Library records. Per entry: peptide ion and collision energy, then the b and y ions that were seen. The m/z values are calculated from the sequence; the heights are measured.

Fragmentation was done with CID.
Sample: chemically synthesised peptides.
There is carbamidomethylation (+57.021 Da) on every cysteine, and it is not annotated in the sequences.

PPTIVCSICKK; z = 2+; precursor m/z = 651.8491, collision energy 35
```text
add_peak(1205.64, 885) y10+
add_peak(1156.59, 2961) b10+
add_peak(1108.59, 1078) y9+
add_peak(1028.49, 1828) b9+
add_peak(1007.54, 1333) y8+
add_peak(894.45, 1980) y7+
add_peak(868.46, 2092) b8+
add_peak(795.39, 2368) y6+
add_peak(755.38, 572) b7+
add_peak(668.34, 461) b6+
add_peak(635.35, 2082) y5+
add_peak(603.32, 9999) y10++
add_peak(578.80, 510) b10++
add_peak(554.80, 1794) y9++
add_peak(548.32, 462) y4+
add_peak(508.31, 1485) b5+
add_peak(504.27, 799) y8++
add_peak(447.73, 229) y7++
add_peak(435.24, 1362) y3+
add_peak(409.24, 976) b4+
add_peak(398.20, 183) y6++
add_peak(318.18, 90) y5++
add_peak(296.16, 656) b3+
add_peak(275.21, 447) y2+
add_peak(195.11, 117) b2+
```

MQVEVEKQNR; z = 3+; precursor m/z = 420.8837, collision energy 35
```text
add_peak(902.47, 29) y7+
add_peak(844.42, 5) b7+
add_peak(773.43, 66) y6+
add_peak(716.33, 21) b6+
add_peak(674.36, 72) y5+
add_peak(587.29, 47) b5+
add_peak(565.30, 3449) y9++
add_peak(545.32, 108) y4+
add_peak(543.77, 28) b9++
add_peak(501.27, 9999) y8++
add_peak(488.22, 67) b4+
add_peak(486.74, 18) b8++
add_peak(451.74, 537) y7++
add_peak(417.22, 7) y3+
add_peak(387.22, 638) y6++
add_peak(359.17, 162) b3+
add_peak(337.68, 65) y5++
add_peak(289.16, 68) y2+
add_peak(273.16, 80) y4++
add_peak(260.11, 1098) b2+
add_peak(209.11, 17) y3++
add_peak(175.12, 54) y1+
```

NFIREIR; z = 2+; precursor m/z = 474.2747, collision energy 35
```text
add_peak(773.43, 1330) b6+
add_peak(686.43, 98) y5+
add_peak(660.35, 9999) b5+
add_peak(573.35, 100) y4+
add_peak(531.30, 513) b4+
add_peak(417.25, 699) y6++
add_peak(417.25, 699) y3+
add_peak(387.22, 32) b6++
add_peak(375.20, 304) b3+
add_peak(343.72, 195) y5++
add_peak(330.68, 60) b5++
add_peak(288.20, 9794) y2+
add_peak(287.18, 66) y4++
add_peak(266.16, 6) b4++
add_peak(262.12, 332) b2+
add_peak(175.12, 1224) y1+
```

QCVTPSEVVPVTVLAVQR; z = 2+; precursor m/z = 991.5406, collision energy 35
```text
add_peak(1854.02, 6) y17+
add_peak(1807.96, 67) b17+
add_peak(1693.98, 174) y16+
add_peak(1679.90, 126) b16+
add_peak(1594.92, 636) y15+
add_peak(1580.84, 49) b15+
add_peak(1509.80, 114) b14+
add_peak(1493.87, 2793) y14+
add_peak(1396.82, 263) y13+
add_peak(1396.71, 263) b13+
add_peak(1309.78, 288) y12+
add_peak(1297.65, 75) b12+
add_peak(1196.60, 186) b11+
add_peak(1180.74, 938) y11+
add_peak(1081.67, 1787) y10+
add_peak(1000.48, 174) b9+
add_peak(982.60, 9999) y9+
add_peak(927.51, 180) y17++
add_peak(901.41, 537) b8+
add_peak(885.55, 414) y8+
add_peak(847.50, 103) y16++
add_peak(802.34, 229) b7+
add_peak(797.96, 357) y15++
add_peak(786.48, 634) y7+
add_peak(747.44, 1064) y14++
add_peak(685.44, 375) y6+
add_peak(673.30, 75) b6+
add_peak(655.40, 79) y12++
add_peak(586.37, 450) y5+
add_peak(586.27, 450) b5+
add_peak(541.34, 45) y10++
add_peak(491.81, 24) y9++
add_peak(489.21, 602) b4+
add_peak(473.28, 345) y4+
add_peak(402.25, 112) y3+
add_peak(388.16, 234) b3+
add_peak(303.18, 87) y2+
add_peak(289.10, 68) b2+
```

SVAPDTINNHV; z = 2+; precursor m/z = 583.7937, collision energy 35
```text
add_peak(1049.50, 53) b10+
add_peak(980.48, 1328) y9+
add_peak(912.44, 27) b9+
add_peak(909.44, 3733) y8+
add_peak(812.39, 133) y7+
add_peak(798.40, 31) b8+
add_peak(697.36, 229) y6+
add_peak(684.36, 176) b7+
add_peak(596.32, 237) y5+
add_peak(571.27, 160) b6+
add_peak(540.28, 136) y10++
add_peak(525.25, 1014) b10++
add_peak(490.74, 9999) y9++
add_peak(483.23, 512) y4+
add_peak(470.22, 1041) b5+
add_peak(455.22, 8622) y8++
add_peak(406.70, 80) y7++
add_peak(369.19, 104) y3+
add_peak(355.20, 93) b4+
add_peak(349.19, 18) y6++
add_peak(258.14, 1038) b3+
add_peak(255.15, 31) y2+
add_peak(187.11, 600) b2+
```

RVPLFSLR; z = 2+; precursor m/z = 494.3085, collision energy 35
```text
add_peak(831.51, 5087) y7+
add_peak(813.50, 5063) b7+
add_peak(732.44, 9999) y6+
add_peak(700.41, 3203) b6+
add_peak(635.39, 715) y5+
add_peak(613.38, 2773) b5+
add_peak(522.30, 1300) y4+
add_peak(466.31, 2602) b4+
add_peak(416.26, 296) y7++
add_peak(407.25, 124) b7++
add_peak(375.24, 512) y3+
add_peak(366.72, 1000) y6++
add_peak(353.23, 43) b3+
add_peak(350.71, 410) b6++
add_peak(318.20, 20) y5++
add_peak(307.19, 42) b5++
add_peak(288.20, 445) y2+
add_peak(261.66, 49) y4++
add_peak(256.18, 1225) b2+
add_peak(175.12, 3281) y1+
```

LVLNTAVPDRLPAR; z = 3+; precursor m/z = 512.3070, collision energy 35
```text
add_peak(1079.62, 4) b10+
add_peak(923.54, 60) y8+
add_peak(923.52, 60) b9+
add_peak(824.47, 17) y7+
add_peak(808.49, 22) b8+
add_peak(727.42, 28) y6+
add_peak(711.44, 2267) b7+
add_peak(711.41, 2267) y13++
add_peak(645.38, 522) b12++
add_peak(612.39, 496) y5+
add_peak(612.37, 496) b6+
add_peak(605.34, 9999) y11++
add_peak(596.86, 2018) b11++
add_peak(548.32, 3735) y10++
add_peak(541.33, 525) b5+
add_peak(540.31, 91) b10++
add_peak(497.79, 4257) y9++
add_peak(462.27, 2328) y8++
add_peak(456.29, 132) y4+
add_peak(440.29, 577) b4+
add_peak(412.74, 2494) y7++
add_peak(364.21, 35) y6++
add_peak(343.21, 104) y3+
add_peak(326.24, 1039) b3+
add_peak(306.70, 329) y5++
add_peak(246.16, 29) y2+
add_peak(213.16, 5205) b2+
add_peak(175.12, 39) y1+
add_peak(172.11, 4) y3++
```

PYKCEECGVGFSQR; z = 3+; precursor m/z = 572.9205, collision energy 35
```text
add_peak(1414.58, 1) b12+
add_peak(1328.54, 35) y11+
add_peak(1327.54, 4) b11+
add_peak(1180.48, 35) b10+
add_peak(1168.51, 19) y10+
add_peak(1123.45, 104) b9+
add_peak(1039.46, 73) y9+
add_peak(1024.39, 285) b8+
add_peak(967.36, 179) b7+
add_peak(910.42, 472) y8+
add_peak(810.35, 1857) y13++
add_peak(807.33, 689) b6+
add_peak(771.82, 78) b13++
add_peak(750.39, 1765) y7+
add_peak(728.82, 2348) y12++
add_peak(707.79, 185) b12++
add_peak(693.37, 922) y6+
add_peak(678.29, 458) b5+
add_peak(664.77, 360) y11++
add_peak(594.30, 9999) y5+
add_peak(590.74, 252) b10++
add_peak(584.76, 20) y10++
add_peak(562.23, 918) b9++
add_peak(549.25, 4772) b4+
add_peak(537.28, 1798) y4+
add_peak(520.23, 119) y9++
add_peak(484.19, 752) b7++
add_peak(390.21, 1396) y3+
add_peak(389.22, 298) b3+
add_peak(375.70, 48) y7++
add_peak(347.19, 131) y6++
add_peak(339.65, 106) b5++
add_peak(303.18, 159) y2+
add_peak(297.65, 7) y5++
add_peak(275.13, 27) b4++
add_peak(269.14, 70) y4++
add_peak(261.12, 326) b2+
add_peak(195.61, 14) y3++
add_peak(195.11, 14) b3++
add_peak(175.12, 95) y1+
```

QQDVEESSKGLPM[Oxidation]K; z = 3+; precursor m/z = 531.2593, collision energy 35
```text
add_peak(1201.57, 9) b11+
add_peak(1121.55, 4) y10+
add_peak(1088.49, 3) b10+
add_peak(992.51, 5) y9+
add_peak(903.37, 17) b8+
add_peak(863.47, 52) y8+
add_peak(816.34, 58) b7+
add_peak(776.43, 32) y7+
add_peak(732.36, 253) y13++
add_peak(729.30, 97) b6+
add_peak(723.33, 445) b13++
add_peak(689.40, 157) y6+
add_peak(668.33, 3703) y12++
add_peak(649.81, 28) b12++
add_peak(610.81, 1774) y11++
add_peak(601.29, 133) b11++
add_peak(600.26, 124) b5+
add_peak(561.31, 9999) y5+
add_peak(561.28, 9999) y10++
add_peak(516.24, 182) b9++
add_peak(504.29, 6030) y4+
add_peak(496.76, 3930) y9++
add_peak(471.22, 119) b4+
add_peak(432.24, 1452) y8++
add_peak(391.20, 964) y3+
add_peak(388.72, 148) y7++
add_peak(372.15, 78) b3+
add_peak(345.20, 130) y6++
add_peak(294.15, 43) y2+
add_peak(281.16, 40) y5++
add_peak(257.12, 121) b2+
add_peak(196.10, 25) y3++
add_peak(147.58, 2) y2++
add_peak(147.11, 2) y1+
```

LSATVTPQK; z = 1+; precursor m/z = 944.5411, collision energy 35
```text
add_peak(831.46, 330) y8+
add_peak(798.44, 402) b8+
add_peak(744.43, 1216) y7+
add_peak(673.39, 995) y6+
add_peak(670.38, 226) b7+
add_peak(573.32, 510) b6+
add_peak(572.34, 858) y5+
add_peak(473.27, 3635) y4+
add_peak(472.28, 270) b5+
add_peak(373.21, 194) b4+
add_peak(372.22, 9999) y3+
add_peak(275.17, 115) y2+
add_peak(272.16, 13) b3+
```

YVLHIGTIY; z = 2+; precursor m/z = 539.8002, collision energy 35
```text
add_peak(915.53, 226) y8+
add_peak(897.52, 9999) b8+
add_peak(816.46, 5170) y7+
add_peak(784.44, 2347) b7+
add_peak(703.38, 668) y6+
add_peak(683.39, 427) b6+
add_peak(626.37, 841) b5+
add_peak(566.32, 601) y5+
add_peak(513.28, 818) b4+
add_peak(458.27, 43) y8++
add_peak(453.23, 326) y4+
add_peak(449.26, 1947) b8++
add_peak(396.21, 122) y3+
add_peak(392.72, 220) b7++
add_peak(376.22, 282) b3+
add_peak(352.19, 4) y6++
add_peak(342.20, 3) b6++
add_peak(295.17, 1033) y2+
add_peak(263.14, 1712) b2+
add_peak(257.14, 2) b4++
add_peak(182.08, 3554) y1+
```

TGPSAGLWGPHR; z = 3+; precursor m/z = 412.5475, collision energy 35
```text
add_peak(980.51, 7) y9+
add_peak(893.47, 15) y8+
add_peak(827.40, 18) b9+
add_peak(822.44, 28) y7+
add_peak(770.38, 22) b8+
add_peak(765.42, 7) y6+
add_peak(652.33, 353) y5+
add_peak(584.30, 181) b7+
add_peak(567.79, 2259) y11++
add_peak(539.28, 9999) y10++
add_peak(531.26, 200) b11++
add_peak(490.76, 2528) y9++
add_peak(471.22, 77) b6+
add_peak(466.25, 693) y4+
add_peak(447.24, 1094) y8++
add_peak(409.23, 58) y3+
add_peak(383.21, 141) y6++
add_peak(343.16, 261) b4+
add_peak(326.67, 919) y5++
add_peak(312.18, 68) y2+
add_peak(256.13, 103) b3+
add_peak(233.63, 282) y4++
add_peak(205.12, 134) y3++
add_peak(175.12, 311) y1+
add_peak(159.08, 1164) b2+
```

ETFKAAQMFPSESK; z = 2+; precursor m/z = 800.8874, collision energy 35
```text
add_peak(1471.72, 215) y13+
add_peak(1454.66, 619) b13+
add_peak(1370.68, 185) y12+
add_peak(1367.63, 1882) b12+
add_peak(1238.59, 342) b11+
add_peak(1223.61, 609) y11+
add_peak(1151.56, 181) b10+
add_peak(1095.51, 8676) y10+
add_peak(1054.50, 4316) b9+
add_peak(1024.48, 6606) y9+
add_peak(953.44, 2846) y8+
add_peak(907.43, 1451) b8+
add_peak(825.38, 3735) y7+
add_peak(776.39, 1693) b7+
add_peak(736.37, 3791) y13++
add_peak(727.83, 1229) b13++
add_peak(694.34, 4772) y6+
add_peak(685.84, 4016) y12++
add_peak(684.32, 380) b12++
add_peak(648.34, 1088) b6+
add_peak(612.31, 2585) y11++
add_peak(577.30, 1234) b5+
add_peak(576.28, 391) b10++
add_peak(548.26, 2475) y10++
add_peak(547.27, 9999) y5+
add_peak(506.26, 920) b4+
add_peak(477.22, 110) y8++
add_peak(454.22, 226) b8++
add_peak(450.22, 635) y4+
add_peak(413.19, 356) y7++
add_peak(378.17, 199) b3+
add_peak(363.19, 330) y3+
add_peak(234.14, 603) y2+
add_peak(231.10, 100) b2+
```

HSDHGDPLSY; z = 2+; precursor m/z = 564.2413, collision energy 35
```text
add_peak(990.42, 148) y9+
add_peak(946.40, 727) b9+
add_peak(903.38, 134) y8+
add_peak(859.37, 3330) b8+
add_peak(788.36, 114) y7+
add_peak(746.29, 280) b7+
add_peak(651.30, 188) y6+
add_peak(649.23, 5107) b6+
add_peak(594.28, 161) y5+
add_peak(534.21, 500) b5+
add_peak(495.71, 20) y9++
add_peak(479.25, 2934) y4+
add_peak(477.18, 515) b4+
add_peak(473.70, 9999) b9++
add_peak(452.20, 238) y8++
add_peak(430.19, 3752) b8++
add_peak(394.68, 68) y7++
add_peak(382.20, 241) y3+
add_peak(373.65, 874) b7++
add_peak(340.13, 184) b3+
add_peak(325.12, 389) b6++
add_peak(269.11, 2076) y2+
add_peak(225.10, 107) b2+
add_peak(182.08, 1047) y1+
```